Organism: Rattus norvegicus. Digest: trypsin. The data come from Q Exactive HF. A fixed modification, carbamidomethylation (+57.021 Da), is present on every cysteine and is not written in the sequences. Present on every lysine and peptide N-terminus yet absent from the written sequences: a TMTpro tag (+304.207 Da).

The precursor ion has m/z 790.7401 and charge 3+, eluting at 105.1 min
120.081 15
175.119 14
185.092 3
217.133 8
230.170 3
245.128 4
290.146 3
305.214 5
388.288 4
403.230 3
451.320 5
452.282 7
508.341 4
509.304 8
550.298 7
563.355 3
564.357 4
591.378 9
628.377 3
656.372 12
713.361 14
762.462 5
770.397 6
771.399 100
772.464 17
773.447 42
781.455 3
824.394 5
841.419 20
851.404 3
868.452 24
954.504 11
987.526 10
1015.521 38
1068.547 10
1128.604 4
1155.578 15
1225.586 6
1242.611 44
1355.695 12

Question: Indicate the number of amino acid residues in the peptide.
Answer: It has 17 residues.

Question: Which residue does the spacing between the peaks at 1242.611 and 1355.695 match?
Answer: The gap equals 113.084 and corresponds to leucine or isoleucine (L/I), which has a residue mass of 113.084.

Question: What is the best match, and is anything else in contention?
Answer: FGFDPFISSNIQYFLDR (prob. 99%)

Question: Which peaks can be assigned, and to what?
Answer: 120.081 Imm-F, 175.119 y1, 217.133 int(PF-CO), 245.128 int(PF), 290.146 y2, 305.214 cleaved tag, 403.230 y3, 452.282 b1, 509.304 b2, 550.298 y4, 628.377 a3, 656.372 b3, 713.361 y5, 771.399 b4, 824.394 y6-NH3, 841.419 y6, 868.452 b5, 954.504 y7, 987.526 a6, 1015.521 b6, 1068.547 y8, 1128.604 b7, 1155.578 y9, 1225.586 y10-NH3, 1242.611 y10, 1355.695 y11

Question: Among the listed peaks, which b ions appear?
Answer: b1, b2, b3, b4, b5, b6 and b7.

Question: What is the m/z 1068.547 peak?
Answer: m/z: 1068.547 | Ion: y8 | Description: the last 8 residues (NIQYFLDR), charge 1+

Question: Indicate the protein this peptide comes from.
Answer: Protein-serine/threonine kinase (Pdk3, A6IPZ9), residues 137 to 153.